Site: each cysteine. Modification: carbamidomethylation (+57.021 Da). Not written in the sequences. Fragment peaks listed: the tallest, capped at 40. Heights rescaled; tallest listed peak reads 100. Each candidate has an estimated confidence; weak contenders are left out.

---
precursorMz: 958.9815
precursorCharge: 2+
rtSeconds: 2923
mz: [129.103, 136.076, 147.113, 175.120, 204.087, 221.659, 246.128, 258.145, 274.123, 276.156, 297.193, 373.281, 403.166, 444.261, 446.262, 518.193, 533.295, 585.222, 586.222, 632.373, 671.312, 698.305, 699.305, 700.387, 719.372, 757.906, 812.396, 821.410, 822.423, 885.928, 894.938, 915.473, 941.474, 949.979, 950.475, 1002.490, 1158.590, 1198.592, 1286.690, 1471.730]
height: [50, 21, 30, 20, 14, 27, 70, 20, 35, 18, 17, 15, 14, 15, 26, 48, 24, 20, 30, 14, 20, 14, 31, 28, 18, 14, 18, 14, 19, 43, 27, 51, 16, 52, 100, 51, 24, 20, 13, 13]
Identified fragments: 147.11 -> y1; 276.16 -> y2; 446.26 -> y4; 533.30 -> y5; 719.37 -> y6; 1002.49 -> y9; 1158.59 -> y10; 1286.69 -> y11; 700.39 -> y12(2+); 757.91 -> y13(2+); 822.42 -> y14(2+); 274.12 -> b2; 403.17 -> b3; 518.19 -> b4; 915.47 -> b7; 1198.59 -> b10; 821.41 -> b14(2+); 885.93 -> b15(2+); 129.10 -> y1-H2O; 258.15 -> y2-H2O; 812.40 -> b14-H2O(2+); 246.13 -> a2; 949.98 -> p-H2O(2+); 950.48 -> p-NH3(2+)
Candidates:
  CIEDIKRPGEWSGLEK (99%)
Formula: C83H133N23O27S
Calculated monoisotopic mass: 1915.9462 Da
Precursor error: +1.2 ppm
Explained intensity: 72%
Protein match: Ubiquitin carboxyl-terminal hydrolase 24 (USP24, Q9UPU5)
Taxon: Homo sapiens
Measured neutral mass: 1915.948 Da

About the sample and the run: Species: Homo sapiens. Recorded for this sample: material: bladder tissue; method: LC-MS/MS, Q Exactive HF. Digest: trypsin. Acquired with HCD fragmentation.